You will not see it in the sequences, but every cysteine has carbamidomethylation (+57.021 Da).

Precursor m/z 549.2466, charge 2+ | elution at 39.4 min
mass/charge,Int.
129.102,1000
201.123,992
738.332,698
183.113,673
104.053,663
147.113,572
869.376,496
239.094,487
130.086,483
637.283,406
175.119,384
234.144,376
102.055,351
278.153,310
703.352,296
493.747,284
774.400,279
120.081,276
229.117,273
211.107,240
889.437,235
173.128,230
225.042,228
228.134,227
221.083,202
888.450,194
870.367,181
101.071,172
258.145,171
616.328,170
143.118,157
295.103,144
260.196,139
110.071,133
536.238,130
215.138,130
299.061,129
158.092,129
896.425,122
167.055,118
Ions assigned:
102.06	a1
104.05	imm(M)
129.10	y1-H2O
130.09	y1-NH3
147.11	y1
201.12	a2
211.11	b2-H2O
229.12	b2
278.15	y2
536.24	y4
637.28	y5
738.33	y6
869.38	y7
Peptide: EVMTTEEMK
Match probability: 0.99
Monoisotopic mass: 1096.4780 Da | Backbone bonds with an ion: 6 of 8 | Protein's organism: Homo sapiens | Measured neutral mass: 1096.479 Da | Order not shown by the fragments: E1-V2

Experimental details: Sample from Homo sapiens. Part of the Human Proteome Project chromosome-centric effort to find missing proteins in ejaculated human spermatozoa. Sperm proteins were fractionated and analysed by shotgun LC-MS/MS, with candidate missing proteins validated by targeted LC-SRM and antibody-based methods. The peptides come from proteins digested with trypsin. The fragments were produced by HCD.